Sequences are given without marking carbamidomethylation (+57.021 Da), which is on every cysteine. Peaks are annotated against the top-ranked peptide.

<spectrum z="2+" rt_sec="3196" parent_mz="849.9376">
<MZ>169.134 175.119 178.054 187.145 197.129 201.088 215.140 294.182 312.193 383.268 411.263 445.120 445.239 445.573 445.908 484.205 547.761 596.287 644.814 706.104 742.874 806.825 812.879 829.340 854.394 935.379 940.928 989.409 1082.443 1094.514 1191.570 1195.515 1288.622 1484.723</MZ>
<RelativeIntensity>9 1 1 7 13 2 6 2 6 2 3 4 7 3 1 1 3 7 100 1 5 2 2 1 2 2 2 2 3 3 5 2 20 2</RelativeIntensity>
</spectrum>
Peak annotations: a2 = 187.145, b2-H2O = 197.129, b2 = 215.140, b3-H2O = 294.182, b3 = 312.193, a4 = 383.268, b4 = 411.263, y11 2+ = 547.761, y12 2+ = 596.287, y13 2+ = 644.814, y15 2+ = 742.874, y11 = 1094.514, y12 = 1191.570, y13 = 1288.622
Best match: TIPVPPPSGEGVSNGYK - fairly high
Modified residues: none
Backbone bonds with an ion: 5 of 16
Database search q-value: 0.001
Neutral mass: 1697.861 Da

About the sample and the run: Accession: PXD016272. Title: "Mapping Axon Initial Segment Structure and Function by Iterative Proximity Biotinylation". The sample originates from Rattus norvegicus. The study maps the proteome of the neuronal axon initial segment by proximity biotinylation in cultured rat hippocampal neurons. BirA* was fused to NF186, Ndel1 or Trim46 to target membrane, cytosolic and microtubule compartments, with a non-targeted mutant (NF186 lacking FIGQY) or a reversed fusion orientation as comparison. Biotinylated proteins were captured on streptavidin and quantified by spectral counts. Biotin-treated DIV14 neurons expressing BirA* fusions; streptavidin bead capture, on-bead reduction, alkylation and trypsin digestion, C18 ZipTip cleanup; nanoLC on 15-cm EasySpray C18, 90-min gradient, Q Exactive Plus data-dependent top-10 HCD, spectral counting. Experimental condition: strain: Sprague-Dawley; material: primary hippocampal neurons; extract: streptavidin pull-down of biotinylated proteins. Protease: trypsin. The method of fragmentation was HCD.